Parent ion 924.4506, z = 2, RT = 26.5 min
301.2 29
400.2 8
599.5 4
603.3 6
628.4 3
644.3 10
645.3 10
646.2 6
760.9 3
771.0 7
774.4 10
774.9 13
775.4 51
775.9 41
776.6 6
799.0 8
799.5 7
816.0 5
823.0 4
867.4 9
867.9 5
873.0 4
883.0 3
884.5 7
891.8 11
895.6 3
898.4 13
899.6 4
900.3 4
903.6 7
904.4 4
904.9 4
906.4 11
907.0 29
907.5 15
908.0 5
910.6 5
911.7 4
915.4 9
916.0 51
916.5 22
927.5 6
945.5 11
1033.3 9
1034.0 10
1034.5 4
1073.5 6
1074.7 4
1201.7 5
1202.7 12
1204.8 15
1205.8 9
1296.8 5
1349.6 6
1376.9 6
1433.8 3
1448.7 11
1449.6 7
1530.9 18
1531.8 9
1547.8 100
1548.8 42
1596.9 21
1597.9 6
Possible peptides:
1. NHGM[Dioxidation]GDTSIKFEVVPGK: highly likely
Chemical formula: C79H126N22O27S
Theoretical neutral mass: 1846.8883 Da
Share of listed intensity explained: 56%
Cleavages seen: 11 of 16
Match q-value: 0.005
Measured neutral mass: 1846.887 Da
Identified fragments:
b14+: 1547.8
y7+: 775.4
b14+ iso1: 1548.8
y3+: 301.2
y15+: 1596.9
b14-NH3+: 1530.9
y11+: 1204.8
b11-H2O+: 1202.7
b9+: 945.5
b13+: 1448.7
b14++: 774.4
b6+: 644.3
b14-NH3+ iso1: 1531.8
y16++: 867.4
parent-H2O++: 915.4
y11+ iso1: 1205.8
y15++: 799.0
y4+: 400.2
y8+: 903.6
b13+ iso1: 1449.6
b12+: 1349.6
b9-H2O+: 927.5
y15+ iso1: 1597.9
y13+: 1376.9
b10+: 1073.5
b15++: 823.0
b10+ iso1: 1074.7
y6+: 628.4

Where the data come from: Sample origin: Homo sapiens. Enzyme used for proteolysis: trypsin. Run on Orbitrap Fusion, fragmented with CID. Low-resolution MS/MS; allow 0.5 m/z on fragment masses.